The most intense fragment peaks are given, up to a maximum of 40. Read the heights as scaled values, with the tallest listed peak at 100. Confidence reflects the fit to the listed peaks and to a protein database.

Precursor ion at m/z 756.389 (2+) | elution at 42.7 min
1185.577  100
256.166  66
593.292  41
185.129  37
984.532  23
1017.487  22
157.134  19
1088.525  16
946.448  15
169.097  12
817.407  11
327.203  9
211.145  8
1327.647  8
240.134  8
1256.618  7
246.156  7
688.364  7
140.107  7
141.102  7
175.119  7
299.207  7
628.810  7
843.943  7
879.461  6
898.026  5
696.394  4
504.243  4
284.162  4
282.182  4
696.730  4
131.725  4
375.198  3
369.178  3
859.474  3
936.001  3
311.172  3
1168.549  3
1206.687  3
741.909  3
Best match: ALAAPAAEEK(+56.03)EEAR
Conf.: good, 90%
Mods: propionylation on K10
Elemental formula: C64H106N18O24
Calculated mass: 1510.7627 Da
Matched intensity: 83%
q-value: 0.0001
Species: Homo sapiens
Stretches of unproven order: A1-L2
Assignments:
m/z 175.119: y1
m/z 246.156: y2
m/z 375.198: y3
m/z 504.243: y4
m/z 688.364: y5
m/z 817.407: y6
m/z 946.448: y7
m/z 1017.487: y8
m/z 1088.525: y9
m/z 1185.577: y10
m/z 593.292: y10 2+
m/z 1256.618: y11
m/z 628.810: y11 2+
m/z 1327.647: y12
m/z 185.129: b2
m/z 256.166: b3
m/z 327.203: b4
m/z 1168.549: y10-NH3
m/z 157.134: a2
m/z 299.207: a4
m/z 141.102: internal AP-CO
m/z 169.097: internal AP
m/z 240.134: internal AAP
m/z 311.172: internal AAPA
m/z 369.178: internal PAAE

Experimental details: The biological source of the sample is Homo sapiens. The digestion used trypsin. Precursors were fragmented using HCD; instrument: Q Exactive HF.